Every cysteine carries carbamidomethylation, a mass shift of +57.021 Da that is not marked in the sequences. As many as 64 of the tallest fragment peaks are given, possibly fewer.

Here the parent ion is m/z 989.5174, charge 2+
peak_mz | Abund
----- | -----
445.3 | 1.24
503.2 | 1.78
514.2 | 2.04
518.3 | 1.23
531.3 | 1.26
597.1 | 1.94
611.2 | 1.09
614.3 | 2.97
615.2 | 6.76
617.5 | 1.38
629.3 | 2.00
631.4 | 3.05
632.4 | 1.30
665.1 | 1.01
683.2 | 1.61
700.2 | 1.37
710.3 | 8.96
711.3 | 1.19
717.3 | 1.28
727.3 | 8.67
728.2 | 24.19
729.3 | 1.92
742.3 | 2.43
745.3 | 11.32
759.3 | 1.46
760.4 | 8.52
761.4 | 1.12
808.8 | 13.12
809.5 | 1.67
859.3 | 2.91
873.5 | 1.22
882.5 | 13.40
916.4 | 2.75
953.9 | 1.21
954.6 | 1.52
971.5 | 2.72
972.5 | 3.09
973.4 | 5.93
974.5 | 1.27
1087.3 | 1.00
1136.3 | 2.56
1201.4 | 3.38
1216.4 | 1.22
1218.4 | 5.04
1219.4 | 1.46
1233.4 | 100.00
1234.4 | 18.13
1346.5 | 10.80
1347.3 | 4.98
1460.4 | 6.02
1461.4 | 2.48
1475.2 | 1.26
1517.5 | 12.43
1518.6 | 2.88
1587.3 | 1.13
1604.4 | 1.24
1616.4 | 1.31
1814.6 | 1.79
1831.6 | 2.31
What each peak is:
760.4 y6
859.3 y7
973.4 y8
1136.3 y9
1233.4 y10
1346.5 y11
1460.4 y12
1517.5 y13
808.8 y14^2
882.5 y15^2
745.3 b7
1218.4 b11
1831.6 b16
742.3 y6-H2O
615.2 b6-NH3
727.3 b7-H2O
728.2 b7-NH3
1201.4 b11-NH3
729.3 b7-NH3 isotope
761.4 y6 isotope
974.5 y8 isotope
1219.4 b11 isotope
1234.4 y10 isotope
1461.4 y12 isotope
1518.6 y13 isotope
Top candidate: TLFVGNLPYNVEQEQVK
Reliability: high, 99%
Could also be: n/a
PTMs: none
Formula: C90H140N22O28
Error: -0.3 ppm
Backbone bonds with an ion: 11 of 16
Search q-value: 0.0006
Precursor neutral mass: 1977.020 Da
Stretches of unproven order: T1-L2, E12-V16

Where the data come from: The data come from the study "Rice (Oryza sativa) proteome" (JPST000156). The sample was obtained from Oryza sativa. Tryptic digests of cultured rice cell proteins, optionally fractionated by SCX or IEF; nanoLC-MS/MS on an LTQ Orbitrap hybrid ion trap-orbitrap. The sample: material: undifferentiated cultured cells; extract: tryptic digest. Proteolysis: trypsin. The spectra were recorded on LTQ Orbitrap. Low-resolution MS/MS; allow 0.5 m/z on fragment masses.